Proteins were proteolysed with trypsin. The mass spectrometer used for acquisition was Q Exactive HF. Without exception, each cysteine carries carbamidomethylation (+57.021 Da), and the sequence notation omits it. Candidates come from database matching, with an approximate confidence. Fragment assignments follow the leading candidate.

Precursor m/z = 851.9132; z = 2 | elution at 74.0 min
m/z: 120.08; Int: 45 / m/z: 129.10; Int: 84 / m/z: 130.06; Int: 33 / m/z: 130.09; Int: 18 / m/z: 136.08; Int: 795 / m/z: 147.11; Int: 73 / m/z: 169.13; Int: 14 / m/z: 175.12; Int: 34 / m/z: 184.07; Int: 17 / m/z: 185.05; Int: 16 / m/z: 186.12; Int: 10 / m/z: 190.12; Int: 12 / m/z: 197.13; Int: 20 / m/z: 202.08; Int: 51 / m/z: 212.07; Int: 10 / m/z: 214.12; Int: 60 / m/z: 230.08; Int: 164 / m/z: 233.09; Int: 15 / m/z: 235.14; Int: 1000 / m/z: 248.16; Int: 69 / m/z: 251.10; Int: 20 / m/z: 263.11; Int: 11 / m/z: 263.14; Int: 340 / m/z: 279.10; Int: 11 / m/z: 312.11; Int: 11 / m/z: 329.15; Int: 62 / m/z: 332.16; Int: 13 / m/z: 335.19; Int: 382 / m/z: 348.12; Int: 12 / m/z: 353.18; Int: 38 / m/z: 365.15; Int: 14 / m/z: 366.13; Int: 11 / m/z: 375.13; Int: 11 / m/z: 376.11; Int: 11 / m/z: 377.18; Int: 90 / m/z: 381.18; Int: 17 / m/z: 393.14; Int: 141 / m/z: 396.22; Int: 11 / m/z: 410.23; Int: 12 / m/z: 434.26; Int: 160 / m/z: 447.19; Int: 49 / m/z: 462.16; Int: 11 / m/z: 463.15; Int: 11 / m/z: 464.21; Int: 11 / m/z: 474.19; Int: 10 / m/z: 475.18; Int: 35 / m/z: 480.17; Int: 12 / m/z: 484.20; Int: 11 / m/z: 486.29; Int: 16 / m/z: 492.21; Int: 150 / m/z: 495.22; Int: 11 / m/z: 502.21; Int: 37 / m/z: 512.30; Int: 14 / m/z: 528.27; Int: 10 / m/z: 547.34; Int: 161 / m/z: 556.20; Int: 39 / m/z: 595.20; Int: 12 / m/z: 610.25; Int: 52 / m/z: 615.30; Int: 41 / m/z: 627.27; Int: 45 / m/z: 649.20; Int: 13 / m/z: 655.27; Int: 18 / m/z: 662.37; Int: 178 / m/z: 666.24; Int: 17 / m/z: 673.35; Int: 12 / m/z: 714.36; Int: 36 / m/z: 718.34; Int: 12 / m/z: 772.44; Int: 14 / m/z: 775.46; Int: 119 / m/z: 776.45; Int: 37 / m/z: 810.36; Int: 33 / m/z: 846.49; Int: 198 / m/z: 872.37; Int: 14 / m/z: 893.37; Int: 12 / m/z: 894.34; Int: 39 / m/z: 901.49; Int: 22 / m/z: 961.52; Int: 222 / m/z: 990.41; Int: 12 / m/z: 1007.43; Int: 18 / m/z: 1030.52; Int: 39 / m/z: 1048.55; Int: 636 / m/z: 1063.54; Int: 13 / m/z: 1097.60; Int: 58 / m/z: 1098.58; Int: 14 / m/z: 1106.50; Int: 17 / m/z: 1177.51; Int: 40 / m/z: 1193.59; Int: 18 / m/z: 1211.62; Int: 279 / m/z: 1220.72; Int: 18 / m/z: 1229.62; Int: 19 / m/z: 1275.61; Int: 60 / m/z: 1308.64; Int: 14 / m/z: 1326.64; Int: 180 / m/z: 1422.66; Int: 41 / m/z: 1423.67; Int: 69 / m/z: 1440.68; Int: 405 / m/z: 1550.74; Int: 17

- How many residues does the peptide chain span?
  Residue count: 15.

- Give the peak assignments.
  147.11 y1 +K, 248.16 y2 +T, 335.19 y3 +S, 434.26 y4 +V, 547.34 y5 +L, 662.37 y6 +D, 775.46 y7 +L, 846.49 y8 +A, 961.52 y9 +D, 1048.55 y10 +S, 1211.62 y11 +Y, 1326.64 y12 +D, 1440.68 y13 +N, 263.14 b2 +YV, 377.18 b3 +N, 492.21 b4 +D, 655.27 b5 +Y, 129.10 y1-H2O, 130.09 y1-NH3, 1193.59 y11-H2O, 1308.64 y12-H2O, 1422.66 y13-H2O, 474.19 b4-H2O, 475.18 b4-NH3, 235.14 a2, 464.21 a4, 627.27 a5, 186.12 int VN-CO, 202.08 int ND-CO, 214.12 int VN, 230.08 int ND, 233.09 int YS-H2O, 251.10 int YS, 279.10 int DY, 329.15 int VND, 393.14 int NDY, 480.17 int NDYS, 136.08 immonium Y, 1423.67 y13-H2O 13C

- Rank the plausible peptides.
  YVNDYSDALDLVSTK, 99%

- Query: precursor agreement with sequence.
  Computed m/z 851.9121, giving +1.2 ppm error.

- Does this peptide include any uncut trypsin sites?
  No missed cleavages.